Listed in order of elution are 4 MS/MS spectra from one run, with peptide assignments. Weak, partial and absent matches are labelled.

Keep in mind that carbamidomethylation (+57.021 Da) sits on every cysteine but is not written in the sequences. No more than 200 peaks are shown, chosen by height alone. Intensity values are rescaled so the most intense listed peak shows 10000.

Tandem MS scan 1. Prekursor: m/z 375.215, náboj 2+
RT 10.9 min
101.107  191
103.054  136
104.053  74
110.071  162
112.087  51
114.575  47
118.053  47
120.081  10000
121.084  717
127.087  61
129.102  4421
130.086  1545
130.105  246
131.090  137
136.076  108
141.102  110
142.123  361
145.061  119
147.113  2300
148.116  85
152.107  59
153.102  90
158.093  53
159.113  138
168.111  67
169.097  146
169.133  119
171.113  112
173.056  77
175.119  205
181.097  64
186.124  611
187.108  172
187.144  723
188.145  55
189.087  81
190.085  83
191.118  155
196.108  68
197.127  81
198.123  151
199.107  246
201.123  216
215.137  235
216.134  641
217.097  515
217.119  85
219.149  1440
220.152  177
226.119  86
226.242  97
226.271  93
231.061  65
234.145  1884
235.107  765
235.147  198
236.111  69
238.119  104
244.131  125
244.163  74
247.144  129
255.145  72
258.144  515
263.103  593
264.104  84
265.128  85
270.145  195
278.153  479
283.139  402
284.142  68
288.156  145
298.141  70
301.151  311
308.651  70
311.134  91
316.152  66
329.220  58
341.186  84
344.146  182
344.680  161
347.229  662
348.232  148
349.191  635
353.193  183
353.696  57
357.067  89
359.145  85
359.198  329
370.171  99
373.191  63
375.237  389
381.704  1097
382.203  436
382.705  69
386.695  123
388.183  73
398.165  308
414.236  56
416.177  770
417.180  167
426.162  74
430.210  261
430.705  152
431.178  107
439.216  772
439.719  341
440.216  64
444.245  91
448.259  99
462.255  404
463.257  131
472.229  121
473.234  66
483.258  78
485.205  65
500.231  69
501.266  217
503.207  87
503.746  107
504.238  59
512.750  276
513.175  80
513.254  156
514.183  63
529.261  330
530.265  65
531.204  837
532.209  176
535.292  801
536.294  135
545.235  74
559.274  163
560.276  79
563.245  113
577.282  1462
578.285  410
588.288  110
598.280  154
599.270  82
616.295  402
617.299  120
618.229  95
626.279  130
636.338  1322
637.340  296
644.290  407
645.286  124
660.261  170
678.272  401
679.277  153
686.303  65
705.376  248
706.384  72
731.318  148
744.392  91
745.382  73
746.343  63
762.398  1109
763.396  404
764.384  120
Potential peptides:
#1 ITSVAMK: 75%
Marked peaks:
mz,ion
101.107,imm. K
104.053,imm. M
129.102,y1-H2O+
130.086,y1-NH3+
130.105,y1-H2O+ iso1
131.090,y1-NH3+ iso1
147.113,y1+
148.116,y1+ iso1
187.144,a2+
188.145,a2+ iso1
197.127,b2-H2O+
215.137,b2+
278.153,y2+
349.191,y3+
448.259,y4+
535.292,y5+
536.294,y5+ iso1
636.338,y6+
637.340,y6+ iso1

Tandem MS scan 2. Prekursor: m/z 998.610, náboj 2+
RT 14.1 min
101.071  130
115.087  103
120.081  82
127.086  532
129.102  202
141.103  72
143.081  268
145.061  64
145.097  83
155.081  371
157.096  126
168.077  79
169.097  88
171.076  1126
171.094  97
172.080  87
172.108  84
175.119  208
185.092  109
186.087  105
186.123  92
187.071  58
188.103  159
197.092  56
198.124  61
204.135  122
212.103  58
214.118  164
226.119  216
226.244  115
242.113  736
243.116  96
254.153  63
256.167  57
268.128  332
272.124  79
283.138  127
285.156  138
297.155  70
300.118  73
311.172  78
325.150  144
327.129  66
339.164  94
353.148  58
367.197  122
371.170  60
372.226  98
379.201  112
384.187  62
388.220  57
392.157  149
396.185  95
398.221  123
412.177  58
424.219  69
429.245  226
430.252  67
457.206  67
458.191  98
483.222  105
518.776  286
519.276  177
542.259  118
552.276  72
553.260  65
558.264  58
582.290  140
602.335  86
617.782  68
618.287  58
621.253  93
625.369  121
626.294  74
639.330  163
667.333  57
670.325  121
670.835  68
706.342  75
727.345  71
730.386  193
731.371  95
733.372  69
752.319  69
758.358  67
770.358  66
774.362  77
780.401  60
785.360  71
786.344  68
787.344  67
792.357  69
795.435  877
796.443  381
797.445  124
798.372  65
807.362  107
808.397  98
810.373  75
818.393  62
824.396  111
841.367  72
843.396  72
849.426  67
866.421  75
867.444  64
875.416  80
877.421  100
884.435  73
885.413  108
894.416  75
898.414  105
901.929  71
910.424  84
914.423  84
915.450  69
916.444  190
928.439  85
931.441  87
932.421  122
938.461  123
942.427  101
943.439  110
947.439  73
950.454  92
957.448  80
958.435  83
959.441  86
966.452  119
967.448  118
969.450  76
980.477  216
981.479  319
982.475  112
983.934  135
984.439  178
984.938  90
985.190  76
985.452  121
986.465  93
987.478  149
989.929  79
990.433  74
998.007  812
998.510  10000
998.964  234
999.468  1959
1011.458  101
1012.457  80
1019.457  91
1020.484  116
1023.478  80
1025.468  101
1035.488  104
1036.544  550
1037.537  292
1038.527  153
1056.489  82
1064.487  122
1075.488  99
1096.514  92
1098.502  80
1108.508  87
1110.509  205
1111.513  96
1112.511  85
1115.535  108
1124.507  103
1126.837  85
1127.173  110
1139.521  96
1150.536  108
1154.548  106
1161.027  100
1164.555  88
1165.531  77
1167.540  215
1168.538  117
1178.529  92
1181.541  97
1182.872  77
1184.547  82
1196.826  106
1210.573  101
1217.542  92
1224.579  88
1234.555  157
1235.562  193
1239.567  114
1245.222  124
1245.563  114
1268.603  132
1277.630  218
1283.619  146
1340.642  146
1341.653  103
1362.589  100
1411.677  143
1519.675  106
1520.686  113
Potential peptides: no confident match

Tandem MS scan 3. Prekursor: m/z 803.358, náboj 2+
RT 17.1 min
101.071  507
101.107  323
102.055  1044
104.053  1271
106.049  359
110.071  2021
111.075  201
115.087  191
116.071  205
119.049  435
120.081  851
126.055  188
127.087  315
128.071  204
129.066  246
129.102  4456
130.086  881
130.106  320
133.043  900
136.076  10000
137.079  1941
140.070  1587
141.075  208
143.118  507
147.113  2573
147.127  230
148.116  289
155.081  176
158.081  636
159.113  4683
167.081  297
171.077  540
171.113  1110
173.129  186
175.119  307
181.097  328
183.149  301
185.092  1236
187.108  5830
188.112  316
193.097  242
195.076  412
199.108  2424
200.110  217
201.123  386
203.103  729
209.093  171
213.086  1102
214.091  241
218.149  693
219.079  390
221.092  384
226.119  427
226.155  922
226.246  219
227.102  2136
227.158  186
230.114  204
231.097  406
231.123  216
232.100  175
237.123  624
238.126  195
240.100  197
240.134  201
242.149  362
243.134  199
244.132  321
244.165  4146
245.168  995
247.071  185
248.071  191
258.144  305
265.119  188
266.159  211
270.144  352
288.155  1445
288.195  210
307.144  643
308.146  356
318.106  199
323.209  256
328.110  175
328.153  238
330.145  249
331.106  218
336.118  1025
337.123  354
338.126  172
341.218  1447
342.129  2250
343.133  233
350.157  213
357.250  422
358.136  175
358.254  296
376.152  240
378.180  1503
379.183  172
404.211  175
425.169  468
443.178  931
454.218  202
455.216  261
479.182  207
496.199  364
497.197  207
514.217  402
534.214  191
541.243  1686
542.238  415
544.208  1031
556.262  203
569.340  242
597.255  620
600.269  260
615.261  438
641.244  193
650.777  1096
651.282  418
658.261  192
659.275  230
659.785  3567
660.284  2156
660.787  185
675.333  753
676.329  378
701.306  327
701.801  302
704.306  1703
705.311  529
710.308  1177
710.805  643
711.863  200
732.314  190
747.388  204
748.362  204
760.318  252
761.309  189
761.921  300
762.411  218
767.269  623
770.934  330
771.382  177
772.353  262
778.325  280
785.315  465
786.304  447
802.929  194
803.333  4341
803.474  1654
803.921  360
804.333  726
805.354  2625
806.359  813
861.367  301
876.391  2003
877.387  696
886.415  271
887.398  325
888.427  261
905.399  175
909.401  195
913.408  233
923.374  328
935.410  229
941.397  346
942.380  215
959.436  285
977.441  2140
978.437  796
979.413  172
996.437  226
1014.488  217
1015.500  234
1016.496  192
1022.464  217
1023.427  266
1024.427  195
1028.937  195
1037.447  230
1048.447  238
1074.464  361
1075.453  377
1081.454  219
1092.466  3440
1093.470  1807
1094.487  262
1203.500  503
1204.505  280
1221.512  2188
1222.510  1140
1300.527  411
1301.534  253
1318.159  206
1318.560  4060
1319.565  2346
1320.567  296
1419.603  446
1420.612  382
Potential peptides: no peptide assigned

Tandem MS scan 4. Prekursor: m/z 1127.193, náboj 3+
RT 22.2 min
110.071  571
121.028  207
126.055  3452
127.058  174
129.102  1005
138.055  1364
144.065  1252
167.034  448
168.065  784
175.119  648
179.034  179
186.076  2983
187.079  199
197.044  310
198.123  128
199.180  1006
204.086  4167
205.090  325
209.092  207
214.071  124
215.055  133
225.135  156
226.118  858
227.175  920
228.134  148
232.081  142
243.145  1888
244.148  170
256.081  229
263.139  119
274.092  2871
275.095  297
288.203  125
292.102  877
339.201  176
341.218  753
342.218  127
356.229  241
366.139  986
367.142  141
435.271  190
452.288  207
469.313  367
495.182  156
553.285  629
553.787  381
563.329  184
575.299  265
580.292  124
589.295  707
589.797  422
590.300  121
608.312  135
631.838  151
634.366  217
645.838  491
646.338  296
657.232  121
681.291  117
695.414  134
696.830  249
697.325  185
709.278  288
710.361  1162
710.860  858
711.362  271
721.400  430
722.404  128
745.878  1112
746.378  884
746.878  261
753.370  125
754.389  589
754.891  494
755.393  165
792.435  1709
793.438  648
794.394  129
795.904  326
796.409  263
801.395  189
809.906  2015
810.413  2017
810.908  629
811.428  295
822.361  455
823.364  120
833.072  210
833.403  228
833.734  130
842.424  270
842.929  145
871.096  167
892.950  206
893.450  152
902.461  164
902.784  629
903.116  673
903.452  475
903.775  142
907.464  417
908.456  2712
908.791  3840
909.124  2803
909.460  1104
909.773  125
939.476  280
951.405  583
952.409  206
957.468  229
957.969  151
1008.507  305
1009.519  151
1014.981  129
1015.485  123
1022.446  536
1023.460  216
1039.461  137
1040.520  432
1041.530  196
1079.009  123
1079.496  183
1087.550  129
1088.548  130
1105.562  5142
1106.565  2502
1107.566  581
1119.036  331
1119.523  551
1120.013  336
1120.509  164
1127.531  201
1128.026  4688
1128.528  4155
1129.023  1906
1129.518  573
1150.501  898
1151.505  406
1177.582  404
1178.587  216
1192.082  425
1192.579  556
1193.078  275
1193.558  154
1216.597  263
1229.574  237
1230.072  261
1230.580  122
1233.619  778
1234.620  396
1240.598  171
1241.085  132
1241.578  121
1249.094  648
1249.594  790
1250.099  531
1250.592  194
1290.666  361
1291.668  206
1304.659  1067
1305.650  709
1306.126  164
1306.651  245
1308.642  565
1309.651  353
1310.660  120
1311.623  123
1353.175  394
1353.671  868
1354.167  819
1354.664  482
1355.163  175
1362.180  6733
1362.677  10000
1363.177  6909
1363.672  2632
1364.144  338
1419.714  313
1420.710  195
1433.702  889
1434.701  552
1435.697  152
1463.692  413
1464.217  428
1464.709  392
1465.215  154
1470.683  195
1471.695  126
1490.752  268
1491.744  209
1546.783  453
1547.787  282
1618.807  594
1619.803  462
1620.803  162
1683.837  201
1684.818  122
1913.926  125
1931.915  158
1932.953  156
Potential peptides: none found

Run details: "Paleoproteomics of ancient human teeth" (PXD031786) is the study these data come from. The sample was prepared from Homo sapiens. Conditions of this sample: material: ancient tooth. Cleavage enzyme: trypsin. Instrument for these spectra: Orbitrap Exploris 480.